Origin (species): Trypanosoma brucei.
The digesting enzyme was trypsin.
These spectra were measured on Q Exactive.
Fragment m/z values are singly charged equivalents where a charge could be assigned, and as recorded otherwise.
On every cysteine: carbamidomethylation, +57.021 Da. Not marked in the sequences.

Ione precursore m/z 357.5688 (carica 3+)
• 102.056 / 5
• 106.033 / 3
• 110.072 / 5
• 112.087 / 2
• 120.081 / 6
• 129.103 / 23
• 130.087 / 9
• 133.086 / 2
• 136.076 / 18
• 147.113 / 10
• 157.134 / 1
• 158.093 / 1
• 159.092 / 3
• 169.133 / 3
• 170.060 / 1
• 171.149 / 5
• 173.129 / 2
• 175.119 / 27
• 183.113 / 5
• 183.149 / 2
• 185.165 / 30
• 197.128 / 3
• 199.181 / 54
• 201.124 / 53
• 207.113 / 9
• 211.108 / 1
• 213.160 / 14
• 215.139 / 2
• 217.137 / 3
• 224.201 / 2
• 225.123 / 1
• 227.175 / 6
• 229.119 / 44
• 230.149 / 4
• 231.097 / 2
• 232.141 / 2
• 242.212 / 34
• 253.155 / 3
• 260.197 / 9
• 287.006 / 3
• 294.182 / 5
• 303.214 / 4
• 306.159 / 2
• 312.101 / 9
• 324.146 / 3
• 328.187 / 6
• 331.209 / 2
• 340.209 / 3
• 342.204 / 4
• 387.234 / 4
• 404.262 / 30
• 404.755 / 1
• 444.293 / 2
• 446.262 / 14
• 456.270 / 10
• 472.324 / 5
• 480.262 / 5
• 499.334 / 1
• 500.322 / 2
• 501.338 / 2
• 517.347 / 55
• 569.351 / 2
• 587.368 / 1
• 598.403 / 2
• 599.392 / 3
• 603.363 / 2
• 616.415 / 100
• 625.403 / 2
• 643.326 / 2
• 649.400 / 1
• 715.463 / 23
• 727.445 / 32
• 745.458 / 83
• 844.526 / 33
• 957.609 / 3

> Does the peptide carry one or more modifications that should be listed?
No, there is none to report.

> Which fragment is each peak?
175.12 (y(1)), 303.21 (y(2)), 404.26 (y(3)), 517.35 (y(4)), 616.42 (y(5)), 745.46 (y(6)), 844.53 (y(7)), 957.61 (y(8)), 227.18 (b(2)), 158.09 (y(1)-NH3), 387.23 (y(3)-NH3), 499.33 (y(4)-H2O), 500.32 (y(4)-NH3), 598.40 (y(5)-H2O), 599.39 (y(5)-NH3), 727.45 (y(6)-H2O), 199.18 (a(2)), 185.17 (int. IV-CO), 197.13 (int. LT-H2O), 201.12 (int. VE-CO), 211.11 (int. VE-H2O), 213.16 (int. IV), 215.14 (int. LT), 229.12 (int. VE), 230.15 (int. TK), 328.19 (int. VEV), 342.20 (int. IVE), 102.06 (immonium E), 112.09 (immonium R-NH3)

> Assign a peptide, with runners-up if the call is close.
LIVEVLTKR
Match confidence: near certain, 99%

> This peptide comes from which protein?
Ubiquitin-like 1-activating enzyme E1A (Tb09.211.3610, Q38DE8), residues 244 to 252.

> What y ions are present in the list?
y1, y2, y3, y4, y5, y6, y7 and y8.